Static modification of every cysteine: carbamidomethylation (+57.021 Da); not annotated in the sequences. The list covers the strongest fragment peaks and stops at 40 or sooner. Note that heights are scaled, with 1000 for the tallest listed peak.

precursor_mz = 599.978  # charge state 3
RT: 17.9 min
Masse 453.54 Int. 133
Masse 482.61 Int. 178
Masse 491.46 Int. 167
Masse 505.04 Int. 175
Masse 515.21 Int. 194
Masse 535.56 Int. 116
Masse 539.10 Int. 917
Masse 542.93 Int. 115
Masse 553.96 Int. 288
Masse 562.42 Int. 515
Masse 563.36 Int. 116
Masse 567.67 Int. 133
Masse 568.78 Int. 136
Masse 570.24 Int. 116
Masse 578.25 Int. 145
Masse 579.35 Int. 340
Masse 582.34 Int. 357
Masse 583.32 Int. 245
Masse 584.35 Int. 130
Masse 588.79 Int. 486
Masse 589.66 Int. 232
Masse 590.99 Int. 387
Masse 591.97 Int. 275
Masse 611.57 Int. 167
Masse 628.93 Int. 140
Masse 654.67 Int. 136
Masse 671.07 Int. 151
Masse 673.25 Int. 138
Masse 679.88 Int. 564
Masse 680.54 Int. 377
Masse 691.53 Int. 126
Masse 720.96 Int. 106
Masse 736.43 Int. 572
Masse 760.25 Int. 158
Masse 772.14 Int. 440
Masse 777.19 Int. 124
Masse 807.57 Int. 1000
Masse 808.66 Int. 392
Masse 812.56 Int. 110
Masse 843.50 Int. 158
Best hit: LAAAIHDRDQSETSKR
Reliability: secure, 99%
PTMs: none
Molecular formula: C73H124N26O27
Calculated monoisotopic mass: 1796.9129 Da
Share of listed intensity explained: 36%
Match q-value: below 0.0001
Protein match: Ankyrin repeat domain-containing protein 26 (ANKRD26, Q9UPS8)
Residues: 1013-1028
Taxon: Homo sapiens
Neutral mass: 1796.912 Da
Residues whose order the peaks leave open: R8-K15
Interpreted peaks: {"491.46": "y4 or y12^3", "553.96": "y9^2", "562.42": "y15^3", "611.57": "y10^2", "679.88": "y11^2", "736.43": "y12^2", "772.14": "y13^2", "807.57": "y14^2", "812.56": "b15^2"}

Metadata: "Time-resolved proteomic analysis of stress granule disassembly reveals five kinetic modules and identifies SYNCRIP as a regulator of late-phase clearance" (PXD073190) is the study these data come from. The sample analysed here came from Homo sapiens. Experimental condition: strain: HEK293T; material: stress granule cores (cells); genotype: Halo-FLAG-G3BP1 expression; treatment: sodium arsenite stress then recovery, VL1 UV crosslinking; dose: 300 µM arsenite, 30 min; extract: anti-FLAG immunoprecipitation of G3BP1-proximal proteins. The proteins were cleaved with trypsin. Spectra were acquired by CID fragmentation; the instrument was LTQ Orbitrap. Fragment tolerance: 0.5 m/z.